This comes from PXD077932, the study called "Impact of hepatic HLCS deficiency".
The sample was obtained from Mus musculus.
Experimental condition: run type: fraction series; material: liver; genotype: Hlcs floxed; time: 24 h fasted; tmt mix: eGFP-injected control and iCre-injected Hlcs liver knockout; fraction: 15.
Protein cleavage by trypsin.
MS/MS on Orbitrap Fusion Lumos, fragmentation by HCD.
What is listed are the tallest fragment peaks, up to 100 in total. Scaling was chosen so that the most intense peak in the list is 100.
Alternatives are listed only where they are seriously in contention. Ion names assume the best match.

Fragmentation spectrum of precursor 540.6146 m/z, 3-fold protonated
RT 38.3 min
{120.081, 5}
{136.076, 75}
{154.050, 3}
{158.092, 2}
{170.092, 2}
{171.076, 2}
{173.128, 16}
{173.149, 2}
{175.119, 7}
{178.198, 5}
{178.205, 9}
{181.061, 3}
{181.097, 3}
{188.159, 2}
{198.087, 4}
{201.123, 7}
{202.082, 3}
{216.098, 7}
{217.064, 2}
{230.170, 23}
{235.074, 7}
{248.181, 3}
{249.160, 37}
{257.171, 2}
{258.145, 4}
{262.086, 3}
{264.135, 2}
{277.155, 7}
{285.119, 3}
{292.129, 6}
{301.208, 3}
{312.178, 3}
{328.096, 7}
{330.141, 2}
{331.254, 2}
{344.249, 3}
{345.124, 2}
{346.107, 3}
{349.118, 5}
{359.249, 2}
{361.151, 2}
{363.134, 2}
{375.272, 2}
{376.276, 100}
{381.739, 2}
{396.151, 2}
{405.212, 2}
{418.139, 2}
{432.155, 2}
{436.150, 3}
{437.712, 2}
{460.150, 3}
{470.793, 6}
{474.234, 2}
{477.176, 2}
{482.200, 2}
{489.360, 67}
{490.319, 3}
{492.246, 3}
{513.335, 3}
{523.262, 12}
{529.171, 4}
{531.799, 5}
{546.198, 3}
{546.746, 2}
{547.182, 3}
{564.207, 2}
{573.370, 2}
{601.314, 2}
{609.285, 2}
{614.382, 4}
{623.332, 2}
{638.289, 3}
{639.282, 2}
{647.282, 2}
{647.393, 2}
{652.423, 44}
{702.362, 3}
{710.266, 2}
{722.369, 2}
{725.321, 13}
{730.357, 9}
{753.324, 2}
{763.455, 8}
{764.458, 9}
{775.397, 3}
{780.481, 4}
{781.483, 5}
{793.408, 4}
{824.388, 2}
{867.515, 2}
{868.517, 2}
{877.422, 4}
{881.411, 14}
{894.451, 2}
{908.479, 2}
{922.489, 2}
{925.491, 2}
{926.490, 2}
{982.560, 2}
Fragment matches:
ion	m/z
y1	376.276
imm. Y	136.076
y2	489.360
y3	652.423
a2	249.160
whole tag	230.170
y4-NH3	763.455
b2	277.155
int SM(ox)	235.074
int QS	216.098
int YQ	292.129
int SM(ox)N	349.118
int QS-H2O	198.087
y4	780.481
int SM(ox)NS	436.150
int NS	202.082
int M(ox)N	262.086
b4	492.246
y5 isotope	868.517
b5	639.282
y5	867.515
b4-H2O	474.234
int YQ-CO	264.135
b3	405.212
int QSM(ox)	363.134
int SM(ox)-H2O	217.064
int QSM(ox)-H2O	345.124
y1-NH3	359.249
int NSQ	330.141
int QSM(ox)N	477.176
b6	753.324
Leading candidate: LYQSM(ox)NSQYLK(tmt) (prob. 99%)
PTMs: oxidation on M5 and a TMT 6/10/11-plex tag on K11
Molecular formula: C69[13C]4H115N16[15N]O22S
Precursor error: -0.5 ppm
Explained intensity: 62%
Backbone bonds with an ion: 9 of 10
Protein match: Lysosomal protective protein (Ctsa, P16675)
Residues: 367-377
Residues whose order the peaks leave open: L1-Y2